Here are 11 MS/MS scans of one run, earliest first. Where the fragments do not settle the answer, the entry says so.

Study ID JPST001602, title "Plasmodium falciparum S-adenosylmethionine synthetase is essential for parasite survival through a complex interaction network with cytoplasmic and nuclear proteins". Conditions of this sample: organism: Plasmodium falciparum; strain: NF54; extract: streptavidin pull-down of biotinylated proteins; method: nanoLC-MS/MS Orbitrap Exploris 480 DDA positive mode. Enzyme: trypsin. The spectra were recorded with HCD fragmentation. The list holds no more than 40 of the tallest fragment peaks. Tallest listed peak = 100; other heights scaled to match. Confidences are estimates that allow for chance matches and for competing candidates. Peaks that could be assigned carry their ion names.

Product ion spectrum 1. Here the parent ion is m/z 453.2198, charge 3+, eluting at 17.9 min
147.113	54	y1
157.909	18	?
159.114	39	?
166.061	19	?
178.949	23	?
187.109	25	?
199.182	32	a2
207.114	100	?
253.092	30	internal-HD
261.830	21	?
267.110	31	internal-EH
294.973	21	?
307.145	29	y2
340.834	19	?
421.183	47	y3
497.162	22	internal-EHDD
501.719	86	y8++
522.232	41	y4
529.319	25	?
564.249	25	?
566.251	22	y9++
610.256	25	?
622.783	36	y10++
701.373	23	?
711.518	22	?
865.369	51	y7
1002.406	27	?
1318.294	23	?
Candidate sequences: {"ILEHDDITNC(cam)K": 0.99}
Molecular formula: C56H92N16O21S; Monoisotopic mass: 1356.6344 Da; Intensity explained: 51%

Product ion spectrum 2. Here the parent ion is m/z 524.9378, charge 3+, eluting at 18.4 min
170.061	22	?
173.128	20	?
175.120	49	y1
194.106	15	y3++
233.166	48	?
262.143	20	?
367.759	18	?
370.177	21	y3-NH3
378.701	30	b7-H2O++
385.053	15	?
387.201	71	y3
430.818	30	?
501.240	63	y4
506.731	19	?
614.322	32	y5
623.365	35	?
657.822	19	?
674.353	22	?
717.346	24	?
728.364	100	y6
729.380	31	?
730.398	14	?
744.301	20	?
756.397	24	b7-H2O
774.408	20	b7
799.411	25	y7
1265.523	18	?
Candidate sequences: {"KLTDTNTANLNPDR": 0.90}
Molecular formula: C64H109N21O25; Monoisotopic mass: 1571.7903 Da; Intensity explained: 54%

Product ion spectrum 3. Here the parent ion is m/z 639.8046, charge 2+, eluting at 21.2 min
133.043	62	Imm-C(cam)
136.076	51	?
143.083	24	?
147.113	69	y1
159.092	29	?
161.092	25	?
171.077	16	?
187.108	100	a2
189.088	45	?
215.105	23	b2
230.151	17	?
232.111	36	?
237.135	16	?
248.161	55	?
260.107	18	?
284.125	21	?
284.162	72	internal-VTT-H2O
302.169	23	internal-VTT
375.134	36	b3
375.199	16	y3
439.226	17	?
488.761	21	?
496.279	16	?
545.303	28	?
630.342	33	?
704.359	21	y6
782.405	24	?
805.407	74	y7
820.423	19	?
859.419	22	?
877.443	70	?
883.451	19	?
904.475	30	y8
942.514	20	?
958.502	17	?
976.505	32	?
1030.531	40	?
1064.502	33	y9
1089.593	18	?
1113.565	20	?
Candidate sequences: {"DVC(cam)VTTDLNNK": 0.99}
Molecular formula: C51H87N15O21S; Monoisotopic mass: 1277.5922 Da; Intensity explained: 42%

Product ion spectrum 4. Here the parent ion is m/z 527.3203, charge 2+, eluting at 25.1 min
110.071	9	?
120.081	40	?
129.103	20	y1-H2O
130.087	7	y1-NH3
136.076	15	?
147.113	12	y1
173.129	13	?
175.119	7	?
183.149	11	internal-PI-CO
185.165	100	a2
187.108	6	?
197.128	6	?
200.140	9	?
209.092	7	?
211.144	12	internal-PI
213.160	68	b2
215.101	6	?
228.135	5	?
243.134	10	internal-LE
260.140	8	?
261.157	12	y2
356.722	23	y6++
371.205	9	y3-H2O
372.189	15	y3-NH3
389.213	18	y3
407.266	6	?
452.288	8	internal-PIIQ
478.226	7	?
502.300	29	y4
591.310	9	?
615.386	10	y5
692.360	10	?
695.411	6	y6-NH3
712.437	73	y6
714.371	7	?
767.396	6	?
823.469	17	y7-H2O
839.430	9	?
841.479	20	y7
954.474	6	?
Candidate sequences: {"VLEPIIQNK": 0.99}
Molecular formula: C48H84N12O14; Monoisotopic mass: 1052.6230 Da; Intensity explained: 71%

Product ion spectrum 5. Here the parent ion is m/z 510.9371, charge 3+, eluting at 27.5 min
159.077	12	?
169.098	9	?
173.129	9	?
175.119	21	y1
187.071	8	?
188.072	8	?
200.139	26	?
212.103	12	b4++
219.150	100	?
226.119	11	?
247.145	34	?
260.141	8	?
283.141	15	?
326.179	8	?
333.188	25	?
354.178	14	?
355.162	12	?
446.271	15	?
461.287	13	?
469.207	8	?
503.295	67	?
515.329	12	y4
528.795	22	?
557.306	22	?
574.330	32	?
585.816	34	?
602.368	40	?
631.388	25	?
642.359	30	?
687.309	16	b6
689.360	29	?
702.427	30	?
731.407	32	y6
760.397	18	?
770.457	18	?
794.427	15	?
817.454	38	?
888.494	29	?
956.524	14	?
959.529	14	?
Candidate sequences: {"LHGDTYLSENLIR": 0.90}
Molecular formula: C67H107N19O22; Monoisotopic mass: 1529.7838 Da; Intensity explained: 10%
Looks chimeric with: FVLGGPAADAGLTGRK (3+), giving b2 247.15, y4 461.29, y6 631.39, b7 642.36, y7 702.43, y8 817.45, y9 888.49, y10 959.53

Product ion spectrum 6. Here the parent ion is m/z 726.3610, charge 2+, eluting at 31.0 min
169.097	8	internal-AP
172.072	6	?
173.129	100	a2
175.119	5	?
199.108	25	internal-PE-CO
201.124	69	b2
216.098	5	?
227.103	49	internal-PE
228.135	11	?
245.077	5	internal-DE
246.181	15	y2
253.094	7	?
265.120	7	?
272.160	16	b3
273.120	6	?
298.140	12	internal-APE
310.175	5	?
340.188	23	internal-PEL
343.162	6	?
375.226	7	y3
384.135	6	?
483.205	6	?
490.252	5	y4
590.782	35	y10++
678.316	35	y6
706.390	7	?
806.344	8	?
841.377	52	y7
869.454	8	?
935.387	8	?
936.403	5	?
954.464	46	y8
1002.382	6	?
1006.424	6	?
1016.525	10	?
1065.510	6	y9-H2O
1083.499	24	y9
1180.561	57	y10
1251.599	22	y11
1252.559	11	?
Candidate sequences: {"SIAPELYGMDEVK": 0.99}
Molecular formula: C64H102N14O22S; Monoisotopic mass: 1450.7014 Da; Intensity explained: 81%

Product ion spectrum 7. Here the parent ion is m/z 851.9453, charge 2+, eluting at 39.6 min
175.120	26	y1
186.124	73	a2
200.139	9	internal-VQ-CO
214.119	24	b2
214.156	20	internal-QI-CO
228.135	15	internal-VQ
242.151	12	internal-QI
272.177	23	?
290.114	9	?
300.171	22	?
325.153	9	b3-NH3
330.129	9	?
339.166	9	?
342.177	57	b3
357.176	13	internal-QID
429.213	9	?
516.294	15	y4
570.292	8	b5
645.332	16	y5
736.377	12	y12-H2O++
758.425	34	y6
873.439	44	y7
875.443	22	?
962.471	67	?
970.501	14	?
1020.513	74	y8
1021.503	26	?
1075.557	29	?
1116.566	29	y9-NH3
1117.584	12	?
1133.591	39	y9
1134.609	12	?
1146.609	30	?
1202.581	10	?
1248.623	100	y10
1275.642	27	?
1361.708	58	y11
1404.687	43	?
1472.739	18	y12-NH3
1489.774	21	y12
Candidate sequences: {"NVQIDIFDIENINR": 0.99}
Molecular formula: C74H119N21O25; Monoisotopic mass: 1701.8686 Da; Intensity explained: 66%
Looks chimeric with: LWEEAISC(cam)LIQADR (2+), giving b2 300.17, b3 429.21, y7 875.44, y8 962.47, y9 1075.56, y11 1275.64, y12 1404.69

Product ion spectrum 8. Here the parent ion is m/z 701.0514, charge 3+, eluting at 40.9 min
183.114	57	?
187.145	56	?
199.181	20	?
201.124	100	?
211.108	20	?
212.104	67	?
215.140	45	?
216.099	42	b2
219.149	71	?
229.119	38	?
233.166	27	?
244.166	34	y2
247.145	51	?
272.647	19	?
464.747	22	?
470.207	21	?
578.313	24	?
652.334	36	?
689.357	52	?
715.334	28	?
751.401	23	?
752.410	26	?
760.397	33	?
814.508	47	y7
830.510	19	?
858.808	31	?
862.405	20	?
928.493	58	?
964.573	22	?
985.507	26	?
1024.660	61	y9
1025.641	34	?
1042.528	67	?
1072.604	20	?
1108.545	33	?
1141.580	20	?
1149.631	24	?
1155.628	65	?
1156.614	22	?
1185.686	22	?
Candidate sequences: {"TNPNFAGVEFPLSLIEKPK": 0.60}
Looks chimeric with: FVLGGPAADAGLTGR (2+), giving b2 247.15, y7 689.36, y8 760.40, y11 985.51, y12 1042.53

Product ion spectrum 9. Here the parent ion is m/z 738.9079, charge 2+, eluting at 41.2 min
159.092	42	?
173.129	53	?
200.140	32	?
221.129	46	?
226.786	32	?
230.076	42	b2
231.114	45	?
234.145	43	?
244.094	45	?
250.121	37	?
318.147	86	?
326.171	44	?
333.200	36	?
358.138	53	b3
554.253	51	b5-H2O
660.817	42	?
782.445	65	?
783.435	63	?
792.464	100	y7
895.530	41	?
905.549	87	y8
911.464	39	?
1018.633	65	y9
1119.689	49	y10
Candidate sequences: {"NDQTLISAFNILK": 0.90}
Molecular formula: C66H109N17O21; Monoisotopic mass: 1475.7984 Da; Intensity explained: 36%

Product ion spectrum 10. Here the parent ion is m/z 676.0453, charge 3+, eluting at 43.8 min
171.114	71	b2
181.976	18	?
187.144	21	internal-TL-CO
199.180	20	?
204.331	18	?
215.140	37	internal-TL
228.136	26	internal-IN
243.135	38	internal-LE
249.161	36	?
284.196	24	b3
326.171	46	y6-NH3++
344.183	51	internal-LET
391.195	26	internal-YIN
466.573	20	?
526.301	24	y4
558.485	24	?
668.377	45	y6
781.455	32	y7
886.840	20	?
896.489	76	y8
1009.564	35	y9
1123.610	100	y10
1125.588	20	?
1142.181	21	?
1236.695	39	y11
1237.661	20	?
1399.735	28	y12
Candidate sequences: {"AVLETLYINLDLAAEHLK": 0.99}
Molecular formula: C93H152N22O28; Monoisotopic mass: 2025.1146 Da; Intensity explained: 77%

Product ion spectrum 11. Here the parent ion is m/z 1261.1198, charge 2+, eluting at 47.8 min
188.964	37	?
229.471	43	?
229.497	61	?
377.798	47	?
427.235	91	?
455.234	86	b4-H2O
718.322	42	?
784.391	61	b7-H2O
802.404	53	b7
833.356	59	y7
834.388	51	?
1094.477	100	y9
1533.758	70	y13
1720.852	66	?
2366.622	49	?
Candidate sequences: {"EPFVSELWINVINFNVEDDNK": 0.60}